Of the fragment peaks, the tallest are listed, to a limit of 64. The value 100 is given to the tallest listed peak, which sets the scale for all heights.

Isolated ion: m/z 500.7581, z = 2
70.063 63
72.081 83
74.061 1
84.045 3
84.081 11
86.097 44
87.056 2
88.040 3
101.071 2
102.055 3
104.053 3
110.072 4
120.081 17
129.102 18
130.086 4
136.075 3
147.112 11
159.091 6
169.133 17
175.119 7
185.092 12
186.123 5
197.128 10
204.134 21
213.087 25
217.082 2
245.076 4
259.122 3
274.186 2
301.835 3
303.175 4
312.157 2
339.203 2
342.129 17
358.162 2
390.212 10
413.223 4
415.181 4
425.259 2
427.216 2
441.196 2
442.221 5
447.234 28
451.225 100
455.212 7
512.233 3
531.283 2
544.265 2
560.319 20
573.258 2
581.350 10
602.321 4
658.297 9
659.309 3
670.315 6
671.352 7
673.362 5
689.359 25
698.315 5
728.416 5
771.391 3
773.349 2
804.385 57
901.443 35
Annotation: y(1) +K at 147.11, y(2) +G at 204.13, y(3) +W at 390.21, y(4) +G at 447.23, y(5) +L at 560.32, y(6) +E at 689.36, y(7) +D at 804.39, y(8) +P at 901.44, y(8)++ at 451.23, b(2) +VP at 197.13, b(3) +D at 312.16, b(4) +E at 441.20, y(1)-H2O at 129.10, y(1)-NH3 at 130.09, y(2)-H2O at 186.12, y(6)-H2O at 671.35, y(8)-H2O++ at 442.22, a(2) at 169.13, PD-CO internal at 185.09, PD internal at 213.09, DE-CO internal at 217.08, DE internal at 245.08, PDE internal at 342.13, DEL internal at 358.16, DELG internal at 415.18, PDEL internal at 455.21, PDELG internal at 512.23, PDELGW internal at 698.32, P immonium at 70.06, V immonium at 72.08, E-H2O immonium at 84.05, K-NH3 immonium at 84.08, L/I immonium at 86.10, D immonium at 88.04, E immonium at 102.06, W immonium at 159.09
Candidate peptides: {"VPDELGWGK": "high, 99%"}
Modifications: none; Chemical formula: C46H69N11O14; Monoisotopic mass: 999.5025 Da; Error: -0.9 ppm; Bond coverage: 8 of 8; Source protein: WD repeat-containing protein JIP5 (SMACR_07399, A0A8S8ZMD4); Location: 285-293; Taxon: Sordaria macrospora; Order taken from the database: none
Looks chimeric with: RQQMNIFGVIHR, 3+, precursor 500.27. Ions: y(1) at 175.12, b(3) at 413.22, y(3) at 425.26, b(4) at 544.27, y(5) at 581.35, y(6) at 728.42, b(6) at 771.39

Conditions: Taxonomy: Sordaria macrospora. Sample details: strain: R19027 (wild type); genotype: wild type; genome: PRJNA391581; material: mycelium; time: 7 days; medium: BMM liquid medium; method: trypsin digestion, pH 8. Cleaved with trypsin.